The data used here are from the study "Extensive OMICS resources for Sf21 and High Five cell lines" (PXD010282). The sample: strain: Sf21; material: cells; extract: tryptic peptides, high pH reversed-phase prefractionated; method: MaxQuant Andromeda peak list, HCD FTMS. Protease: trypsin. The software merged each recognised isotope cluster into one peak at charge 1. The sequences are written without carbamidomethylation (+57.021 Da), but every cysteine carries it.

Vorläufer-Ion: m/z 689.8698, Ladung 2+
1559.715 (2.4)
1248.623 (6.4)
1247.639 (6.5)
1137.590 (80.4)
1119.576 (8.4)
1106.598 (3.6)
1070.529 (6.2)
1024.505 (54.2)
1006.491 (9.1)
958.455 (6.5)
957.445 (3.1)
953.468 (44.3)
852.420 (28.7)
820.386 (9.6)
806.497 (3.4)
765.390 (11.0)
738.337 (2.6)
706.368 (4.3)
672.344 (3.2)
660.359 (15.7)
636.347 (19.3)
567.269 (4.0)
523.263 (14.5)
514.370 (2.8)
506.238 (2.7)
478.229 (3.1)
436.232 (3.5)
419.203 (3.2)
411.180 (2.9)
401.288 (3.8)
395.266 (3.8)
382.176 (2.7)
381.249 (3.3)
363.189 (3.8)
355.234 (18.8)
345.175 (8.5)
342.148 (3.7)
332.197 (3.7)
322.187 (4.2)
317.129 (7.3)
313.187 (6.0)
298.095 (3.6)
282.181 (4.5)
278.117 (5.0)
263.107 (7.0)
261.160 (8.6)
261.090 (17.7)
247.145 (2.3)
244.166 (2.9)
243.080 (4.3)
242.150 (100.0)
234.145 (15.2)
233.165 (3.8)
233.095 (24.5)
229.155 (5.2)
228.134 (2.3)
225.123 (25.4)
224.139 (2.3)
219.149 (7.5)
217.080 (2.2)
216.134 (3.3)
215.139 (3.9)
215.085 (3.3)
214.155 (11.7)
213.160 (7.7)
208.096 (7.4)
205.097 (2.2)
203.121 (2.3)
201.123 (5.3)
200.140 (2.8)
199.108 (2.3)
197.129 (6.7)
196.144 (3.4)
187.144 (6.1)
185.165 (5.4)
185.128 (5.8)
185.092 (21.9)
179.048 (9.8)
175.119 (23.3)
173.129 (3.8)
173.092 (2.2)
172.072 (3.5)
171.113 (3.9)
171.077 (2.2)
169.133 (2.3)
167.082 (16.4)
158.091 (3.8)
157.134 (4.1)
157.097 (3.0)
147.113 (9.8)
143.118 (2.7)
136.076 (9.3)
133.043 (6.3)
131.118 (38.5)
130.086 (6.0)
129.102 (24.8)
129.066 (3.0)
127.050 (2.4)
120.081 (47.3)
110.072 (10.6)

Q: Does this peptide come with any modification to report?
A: No, there is none to report.

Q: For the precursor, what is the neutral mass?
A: 1377.725 Da, the result of (m/z minus 1.00728) times 2.

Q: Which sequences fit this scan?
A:
* IQLATSEISNFR (prob. 99%)

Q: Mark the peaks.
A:
immonium F: 120.081
LA-CO internal: 157.134
y1-NH3: 158.091
AT internal: 173.092
IS-CO internal: 173.129
y1: 175.119
LA internal: 185.128
IS internal: 201.123
a2: 214.155
SE internal: 217.080
b2-H2O: 224.139
b2-NH3: 225.123
b2: 242.150
QLA internal: 313.187
y2: 322.187
b3: 355.234
y3-NH3: 419.203
y3: 436.232
y4-NH3: 506.238
y4: 523.263
y5: 636.347
y6: 765.390
y7: 852.420
y8: 953.468
y9-H2O: 1006.491
y9: 1024.505
y10-H2O: 1119.576
y10: 1137.590
y11-H2O: 1247.639
y11-NH3: 1248.623

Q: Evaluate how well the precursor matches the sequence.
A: Calc. m/z 689.8699, error -0.1 ppm.

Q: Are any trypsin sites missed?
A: Missed sites: 0.

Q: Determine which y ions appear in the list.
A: y1, y2, y3, y4, y5, y6, y7, y8, y9 and y10.